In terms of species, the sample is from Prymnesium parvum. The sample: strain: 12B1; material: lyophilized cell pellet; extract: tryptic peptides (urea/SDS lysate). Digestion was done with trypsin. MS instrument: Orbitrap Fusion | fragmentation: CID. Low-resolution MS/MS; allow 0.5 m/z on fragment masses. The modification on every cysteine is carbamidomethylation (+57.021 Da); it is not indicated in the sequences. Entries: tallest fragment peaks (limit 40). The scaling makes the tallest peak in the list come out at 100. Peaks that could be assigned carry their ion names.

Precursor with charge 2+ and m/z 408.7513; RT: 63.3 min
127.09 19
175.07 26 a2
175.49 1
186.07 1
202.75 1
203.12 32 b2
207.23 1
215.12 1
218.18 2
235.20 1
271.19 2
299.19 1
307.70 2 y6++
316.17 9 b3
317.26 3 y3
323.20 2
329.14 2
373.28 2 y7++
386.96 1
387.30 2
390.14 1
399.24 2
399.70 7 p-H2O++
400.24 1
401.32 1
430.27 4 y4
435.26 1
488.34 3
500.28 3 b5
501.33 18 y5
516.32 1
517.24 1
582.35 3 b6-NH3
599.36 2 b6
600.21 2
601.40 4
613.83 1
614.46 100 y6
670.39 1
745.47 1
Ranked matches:
* AMLALVAK | secure, 99%
Mods: none | Chemical formula: C37H69N9O9S | Calculated mass: 815.4939 Da | Precursor error: -7.2 ppm | Explained intensity: 78% | Bonds covered: 6 of 7 | Species: Prymnesium parvum | Neutral mass: 815.488 Da